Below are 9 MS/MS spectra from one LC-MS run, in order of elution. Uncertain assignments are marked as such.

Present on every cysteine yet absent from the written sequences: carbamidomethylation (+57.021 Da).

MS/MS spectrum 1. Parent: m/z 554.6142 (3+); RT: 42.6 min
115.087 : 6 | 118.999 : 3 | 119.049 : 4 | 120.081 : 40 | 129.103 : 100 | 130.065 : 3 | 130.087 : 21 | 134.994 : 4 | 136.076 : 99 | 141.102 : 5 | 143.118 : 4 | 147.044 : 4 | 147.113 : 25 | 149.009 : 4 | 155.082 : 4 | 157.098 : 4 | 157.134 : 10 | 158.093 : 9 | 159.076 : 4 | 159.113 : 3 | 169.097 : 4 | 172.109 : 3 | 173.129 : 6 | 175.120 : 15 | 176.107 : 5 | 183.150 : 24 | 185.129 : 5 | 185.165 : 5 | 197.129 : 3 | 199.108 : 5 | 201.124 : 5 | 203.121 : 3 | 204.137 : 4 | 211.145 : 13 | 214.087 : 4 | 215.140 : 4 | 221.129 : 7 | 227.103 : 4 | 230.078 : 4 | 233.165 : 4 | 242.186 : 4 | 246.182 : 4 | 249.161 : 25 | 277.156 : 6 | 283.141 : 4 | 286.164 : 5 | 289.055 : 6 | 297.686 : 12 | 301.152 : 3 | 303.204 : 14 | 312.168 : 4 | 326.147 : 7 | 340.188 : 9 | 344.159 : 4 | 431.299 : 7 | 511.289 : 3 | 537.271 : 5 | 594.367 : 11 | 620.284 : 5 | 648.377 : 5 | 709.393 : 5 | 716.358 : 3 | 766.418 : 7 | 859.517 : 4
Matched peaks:
imm(F): 120.08
y1-H2O: 129.10
y1-NH3: 130.09
imm(Y): 136.08
y1: 147.11
int GV: 157.10
int DN: 230.08
int LK: 242.19
y2: 246.18
a2: 249.16
b2: 277.16
y5^2: 297.69
y3: 303.20
y4: 431.30
y5: 594.37
y11-H2O^2: 620.28
y6: 709.39
y7: 766.42
Matches:
1) YLKFDNDGN[Deamidated]YKGVK 0.98

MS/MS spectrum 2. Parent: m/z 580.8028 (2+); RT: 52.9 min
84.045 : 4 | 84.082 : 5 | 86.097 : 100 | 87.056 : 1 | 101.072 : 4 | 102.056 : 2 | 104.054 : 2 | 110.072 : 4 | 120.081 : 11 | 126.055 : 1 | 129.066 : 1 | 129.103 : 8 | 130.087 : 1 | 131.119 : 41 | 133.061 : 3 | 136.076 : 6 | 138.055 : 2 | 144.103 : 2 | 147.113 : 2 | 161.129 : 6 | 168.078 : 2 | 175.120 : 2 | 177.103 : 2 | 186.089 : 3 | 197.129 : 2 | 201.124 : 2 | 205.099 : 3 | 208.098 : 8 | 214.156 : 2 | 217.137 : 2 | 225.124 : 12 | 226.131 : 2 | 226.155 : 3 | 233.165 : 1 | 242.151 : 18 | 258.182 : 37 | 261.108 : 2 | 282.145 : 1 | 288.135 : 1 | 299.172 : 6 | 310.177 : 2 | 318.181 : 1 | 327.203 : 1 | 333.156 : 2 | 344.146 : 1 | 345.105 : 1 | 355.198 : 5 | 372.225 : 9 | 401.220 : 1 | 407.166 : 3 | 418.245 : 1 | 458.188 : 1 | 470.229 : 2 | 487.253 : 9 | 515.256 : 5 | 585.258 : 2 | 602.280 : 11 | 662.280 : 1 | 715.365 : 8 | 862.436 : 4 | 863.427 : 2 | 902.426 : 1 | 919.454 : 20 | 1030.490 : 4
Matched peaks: no assignments
Matches: none found

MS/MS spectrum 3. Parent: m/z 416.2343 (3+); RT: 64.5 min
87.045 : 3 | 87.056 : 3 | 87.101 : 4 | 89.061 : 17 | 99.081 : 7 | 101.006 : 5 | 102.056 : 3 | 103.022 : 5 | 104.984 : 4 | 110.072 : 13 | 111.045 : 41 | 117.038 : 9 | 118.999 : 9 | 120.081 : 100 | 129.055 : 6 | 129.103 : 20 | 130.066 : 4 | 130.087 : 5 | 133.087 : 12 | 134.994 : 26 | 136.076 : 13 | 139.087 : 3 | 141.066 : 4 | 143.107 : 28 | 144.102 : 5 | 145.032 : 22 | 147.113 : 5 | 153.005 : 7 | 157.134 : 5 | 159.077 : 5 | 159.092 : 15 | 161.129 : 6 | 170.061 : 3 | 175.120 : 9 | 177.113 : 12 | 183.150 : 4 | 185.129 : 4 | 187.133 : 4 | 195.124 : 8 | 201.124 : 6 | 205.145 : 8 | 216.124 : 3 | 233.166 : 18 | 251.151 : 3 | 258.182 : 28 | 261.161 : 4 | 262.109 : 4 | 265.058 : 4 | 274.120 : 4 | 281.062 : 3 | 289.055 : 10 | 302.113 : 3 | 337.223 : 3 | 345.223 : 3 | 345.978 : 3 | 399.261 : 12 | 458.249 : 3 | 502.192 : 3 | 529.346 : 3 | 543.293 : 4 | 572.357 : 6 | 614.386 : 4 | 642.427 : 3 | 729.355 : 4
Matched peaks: no assignments
Matches: unknown

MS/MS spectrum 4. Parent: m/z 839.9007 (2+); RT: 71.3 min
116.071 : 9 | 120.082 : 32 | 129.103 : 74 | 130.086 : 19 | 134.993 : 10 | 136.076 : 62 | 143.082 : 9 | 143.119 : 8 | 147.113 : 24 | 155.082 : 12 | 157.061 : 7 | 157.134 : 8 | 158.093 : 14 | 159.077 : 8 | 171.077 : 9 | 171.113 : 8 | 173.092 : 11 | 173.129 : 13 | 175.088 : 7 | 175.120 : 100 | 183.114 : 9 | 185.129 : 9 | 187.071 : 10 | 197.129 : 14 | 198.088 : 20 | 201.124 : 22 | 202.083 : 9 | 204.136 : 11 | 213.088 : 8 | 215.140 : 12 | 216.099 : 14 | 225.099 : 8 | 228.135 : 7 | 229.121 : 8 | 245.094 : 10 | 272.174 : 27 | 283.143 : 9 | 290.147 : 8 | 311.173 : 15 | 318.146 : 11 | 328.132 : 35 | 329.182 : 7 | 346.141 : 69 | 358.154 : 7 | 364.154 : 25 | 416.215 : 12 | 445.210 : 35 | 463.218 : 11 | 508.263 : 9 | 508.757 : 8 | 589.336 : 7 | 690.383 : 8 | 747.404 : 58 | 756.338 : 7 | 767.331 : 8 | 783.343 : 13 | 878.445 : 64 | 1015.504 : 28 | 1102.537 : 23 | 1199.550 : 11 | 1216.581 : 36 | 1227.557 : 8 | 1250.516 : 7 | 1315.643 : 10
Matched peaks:
imm(F): 120.08
y1-NH3: 158.09
int GT: 159.08
int TV-CO: 173.13
y1: 175.12
int TV-H2O: 183.11
int TV: 201.12
int NS: 202.08
int SH: 225.10
b2-H2O: 245.09
y2: 290.15
b3-H2O: 346.14
b3: 364.15
b4-H2O: 445.21
b4: 463.22
y5: 589.34
y6: 690.38
y7: 747.40
b7-H2O: 783.34
y8: 878.45
y9: 1015.50
y10: 1102.54
y11-NH3: 1199.55
y11: 1216.58
y12: 1315.64
Matches:
1) [Formyl]-FSTVNSHMGTSLVDR 0.85
2) something else 0.15

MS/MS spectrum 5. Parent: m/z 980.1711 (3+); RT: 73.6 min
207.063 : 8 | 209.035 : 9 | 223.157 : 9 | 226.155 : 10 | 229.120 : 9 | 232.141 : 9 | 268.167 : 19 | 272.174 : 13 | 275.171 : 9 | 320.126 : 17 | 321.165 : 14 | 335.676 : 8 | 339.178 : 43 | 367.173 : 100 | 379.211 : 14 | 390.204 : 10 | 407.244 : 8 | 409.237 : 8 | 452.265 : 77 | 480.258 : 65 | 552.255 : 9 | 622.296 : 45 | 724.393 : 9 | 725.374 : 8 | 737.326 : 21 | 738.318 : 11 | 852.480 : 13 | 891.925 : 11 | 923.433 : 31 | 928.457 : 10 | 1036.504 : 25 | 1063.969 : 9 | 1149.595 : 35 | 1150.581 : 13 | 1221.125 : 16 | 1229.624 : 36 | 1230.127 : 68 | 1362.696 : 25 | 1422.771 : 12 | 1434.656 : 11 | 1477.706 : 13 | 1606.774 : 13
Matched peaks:
y2: 232.14
int PAV: 268.17
a4: 339.18
b4: 367.17
y3: 379.21
a5: 452.27
b5: 480.26
y6: 622.30
y7: 737.33
y9: 923.43
y10: 1036.50
y11: 1149.60
y23-NH3^2: 1221.13
y23^2: 1229.62
y23^2+i: 1230.13
y13: 1362.70
y15: 1606.77
Matches:
1) ATGHIPAVVYGHKEDNVLLSVDGGEFGR at M+1 0.90

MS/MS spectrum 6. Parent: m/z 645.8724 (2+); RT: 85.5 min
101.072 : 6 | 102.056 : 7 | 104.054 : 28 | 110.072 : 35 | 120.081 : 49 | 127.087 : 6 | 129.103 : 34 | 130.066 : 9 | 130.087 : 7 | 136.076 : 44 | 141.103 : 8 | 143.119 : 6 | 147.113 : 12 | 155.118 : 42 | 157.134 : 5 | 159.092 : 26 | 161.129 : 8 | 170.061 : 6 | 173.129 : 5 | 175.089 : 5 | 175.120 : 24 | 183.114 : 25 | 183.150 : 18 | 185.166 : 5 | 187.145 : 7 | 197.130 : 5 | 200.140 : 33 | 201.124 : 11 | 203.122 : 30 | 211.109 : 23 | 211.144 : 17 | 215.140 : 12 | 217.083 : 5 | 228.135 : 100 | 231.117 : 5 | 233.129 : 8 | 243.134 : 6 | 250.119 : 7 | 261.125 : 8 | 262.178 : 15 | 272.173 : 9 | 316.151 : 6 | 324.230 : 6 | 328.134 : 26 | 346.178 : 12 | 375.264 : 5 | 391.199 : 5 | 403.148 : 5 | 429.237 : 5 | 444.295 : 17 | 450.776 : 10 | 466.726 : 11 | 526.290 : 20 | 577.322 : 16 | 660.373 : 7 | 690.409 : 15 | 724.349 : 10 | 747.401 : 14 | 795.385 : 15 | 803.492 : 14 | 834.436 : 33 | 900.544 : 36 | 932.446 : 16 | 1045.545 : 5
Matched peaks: no assignments
Matches: unidentified

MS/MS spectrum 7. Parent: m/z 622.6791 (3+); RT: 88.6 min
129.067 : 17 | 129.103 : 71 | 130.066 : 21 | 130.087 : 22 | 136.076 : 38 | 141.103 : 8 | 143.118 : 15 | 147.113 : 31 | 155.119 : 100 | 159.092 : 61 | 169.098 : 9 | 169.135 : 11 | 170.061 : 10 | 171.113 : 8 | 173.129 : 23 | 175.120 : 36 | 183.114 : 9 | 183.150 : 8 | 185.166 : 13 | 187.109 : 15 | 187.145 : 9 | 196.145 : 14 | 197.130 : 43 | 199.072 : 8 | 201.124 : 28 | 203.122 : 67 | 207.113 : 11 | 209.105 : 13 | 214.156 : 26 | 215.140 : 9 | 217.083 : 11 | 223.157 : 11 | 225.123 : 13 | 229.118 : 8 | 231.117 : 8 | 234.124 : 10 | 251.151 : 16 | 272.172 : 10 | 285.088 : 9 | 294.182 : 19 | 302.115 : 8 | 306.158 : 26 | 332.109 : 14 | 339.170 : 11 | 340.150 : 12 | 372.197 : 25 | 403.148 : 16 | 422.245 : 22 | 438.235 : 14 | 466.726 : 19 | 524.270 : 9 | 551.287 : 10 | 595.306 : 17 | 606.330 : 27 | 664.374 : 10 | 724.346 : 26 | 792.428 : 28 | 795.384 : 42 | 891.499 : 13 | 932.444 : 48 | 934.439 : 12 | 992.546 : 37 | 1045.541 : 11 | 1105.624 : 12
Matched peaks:
y1-H2O: 129.10
y1-NH3: 130.09
y1: 147.11
y3^2: 183.11
a2: 214.16
b2-NH3: 225.12
y2: 294.18
int PAH: 306.16
b3-H2O: 339.17
b3-NH3: 340.15
b7-H2O^2: 372.20
y4: 422.25
b4-H2O: 438.24
y5: 551.29
b6-H2O: 606.33
y6: 664.37
y8: 792.43
y9: 891.50
y10: 992.55
y11: 1105.62
Matches:
1) QIDVPAHITVGALEGAFK 0.99

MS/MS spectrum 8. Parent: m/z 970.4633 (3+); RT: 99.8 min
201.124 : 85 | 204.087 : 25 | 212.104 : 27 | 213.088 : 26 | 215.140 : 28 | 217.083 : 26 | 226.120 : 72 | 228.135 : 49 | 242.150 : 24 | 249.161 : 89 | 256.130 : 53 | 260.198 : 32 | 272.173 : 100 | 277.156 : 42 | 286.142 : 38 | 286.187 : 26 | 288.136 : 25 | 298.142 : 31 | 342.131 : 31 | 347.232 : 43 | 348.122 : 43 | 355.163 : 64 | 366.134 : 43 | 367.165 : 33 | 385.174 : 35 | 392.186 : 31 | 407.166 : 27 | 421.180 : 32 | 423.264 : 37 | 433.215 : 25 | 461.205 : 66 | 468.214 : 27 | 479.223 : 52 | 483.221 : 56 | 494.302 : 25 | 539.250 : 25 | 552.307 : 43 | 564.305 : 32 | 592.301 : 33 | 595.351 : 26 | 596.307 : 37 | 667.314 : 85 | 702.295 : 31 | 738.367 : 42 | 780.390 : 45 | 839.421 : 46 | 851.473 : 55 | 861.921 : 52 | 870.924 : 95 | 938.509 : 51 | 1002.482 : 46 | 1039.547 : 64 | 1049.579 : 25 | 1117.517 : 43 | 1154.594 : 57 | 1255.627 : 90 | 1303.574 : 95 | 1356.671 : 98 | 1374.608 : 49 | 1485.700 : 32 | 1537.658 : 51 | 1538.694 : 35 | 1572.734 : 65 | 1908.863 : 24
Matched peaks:
a2: 249.16
y2: 260.20
b2: 277.16
int YDS-H2O: 348.12
int PQE: 355.16
int YDS: 366.13
b3: 392.19
y3: 423.26
b4-H2O: 461.21
b4: 479.22
int PQEQ: 483.22
int PSPQE: 539.25
y4: 552.31
a5: 564.31
b5: 592.30
int PQEQI: 596.31
y6: 738.37
y7: 839.42
y8: 1002.48
y9: 1117.52
y11: 1303.57
y12: 1374.61
y13: 1537.66
Matches:
1) IYDSLPSPQEQIYAGEDYTADEYLK at M+1 0.95

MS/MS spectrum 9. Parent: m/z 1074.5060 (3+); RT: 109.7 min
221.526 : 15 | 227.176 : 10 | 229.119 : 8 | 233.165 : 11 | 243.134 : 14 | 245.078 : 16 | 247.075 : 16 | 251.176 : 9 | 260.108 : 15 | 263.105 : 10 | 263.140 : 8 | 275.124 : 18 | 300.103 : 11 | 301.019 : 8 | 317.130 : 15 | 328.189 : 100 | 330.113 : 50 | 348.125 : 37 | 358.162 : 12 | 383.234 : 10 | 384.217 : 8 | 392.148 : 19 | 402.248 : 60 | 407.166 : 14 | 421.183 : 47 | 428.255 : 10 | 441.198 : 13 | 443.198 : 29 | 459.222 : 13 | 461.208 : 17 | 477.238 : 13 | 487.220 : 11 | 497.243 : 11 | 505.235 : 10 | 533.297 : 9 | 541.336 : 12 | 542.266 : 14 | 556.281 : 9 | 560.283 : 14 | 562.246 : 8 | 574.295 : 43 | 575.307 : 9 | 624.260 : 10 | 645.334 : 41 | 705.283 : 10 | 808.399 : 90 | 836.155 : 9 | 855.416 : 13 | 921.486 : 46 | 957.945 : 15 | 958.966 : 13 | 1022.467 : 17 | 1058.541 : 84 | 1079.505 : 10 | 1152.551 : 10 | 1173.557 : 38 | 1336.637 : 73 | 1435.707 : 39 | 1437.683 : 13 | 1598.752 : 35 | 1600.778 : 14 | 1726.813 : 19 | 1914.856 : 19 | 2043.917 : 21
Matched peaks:
int LE: 243.13
int ED: 245.08
int DM: 247.08
int MQ: 260.11
int DF: 263.11
int YV: 263.14
int GMQ: 317.13
b3: 328.19
int DMT-H2O: 330.11
int DMT: 348.13
int LED: 358.16
int EDF: 392.15
y3: 402.25
b4: 459.22
int DMTL: 461.21
b5-H2O: 542.27
y5-H2O: 556.28
b5: 560.28
y5: 574.30
y6: 645.33
y7: 808.40
y14-NH3^2: 855.42
y8: 921.49
y16^2: 957.95
y17^2: 1022.47
y9: 1058.54
y19^2: 1152.55
y10: 1173.56
y11: 1336.64
y12: 1435.71
y13: 1598.75
y14: 1726.81
y16: 1914.86
y17: 2043.92
Matches:
1) LVDMTLEDFIEGMQYVYDHIYAGDNLR at M+1 0.99

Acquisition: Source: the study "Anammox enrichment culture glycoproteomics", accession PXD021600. The study covers Candidatus Kuenenia stuttgartensis and Candidatus Brocadia sapporoensis. The study characterises the surface-layer protein glycosylation of anammox bacteria, mainly Ca. Kuenenia stuttgartiensis, using a new untargeted glycoproteomics approach that bins glycan masses from high-resolution shotgun proteomics data. Enrichment culture biomass and a gel-isolated putative surface-layer protein of Ca. Brocadia sapporoensis were analysed. Sample details: material: enrichment culture biomass. Digestion was done with trypsin. MS instrument: Q Exactive | fragmentation: HCD.